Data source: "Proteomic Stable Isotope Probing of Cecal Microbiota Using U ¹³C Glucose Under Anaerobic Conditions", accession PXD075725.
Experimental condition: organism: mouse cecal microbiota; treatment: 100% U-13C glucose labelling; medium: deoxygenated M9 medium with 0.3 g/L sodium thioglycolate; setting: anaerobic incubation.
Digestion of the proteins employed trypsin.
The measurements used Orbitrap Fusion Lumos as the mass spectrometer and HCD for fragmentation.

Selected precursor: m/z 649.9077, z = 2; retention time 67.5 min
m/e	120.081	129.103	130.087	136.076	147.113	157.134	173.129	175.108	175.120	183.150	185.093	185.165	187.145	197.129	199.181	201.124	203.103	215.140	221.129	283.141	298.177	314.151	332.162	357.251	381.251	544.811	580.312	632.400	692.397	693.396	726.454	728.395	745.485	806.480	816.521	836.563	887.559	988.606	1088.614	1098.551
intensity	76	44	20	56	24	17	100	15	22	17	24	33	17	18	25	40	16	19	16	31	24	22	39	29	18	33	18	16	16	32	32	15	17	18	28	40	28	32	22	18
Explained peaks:
* 147.113 = y1 +K
* 357.251 = y3 +PI
* 836.563 = y8
* 129.103 = y1-H2O
* 130.087 = y1-NH3
* 332.162 = b3-H2O
* 221.129 = a2
* 381.251 = internal PVIA
* 120.081 = imm. F
ID: FTTLPVIAVPIK [65%]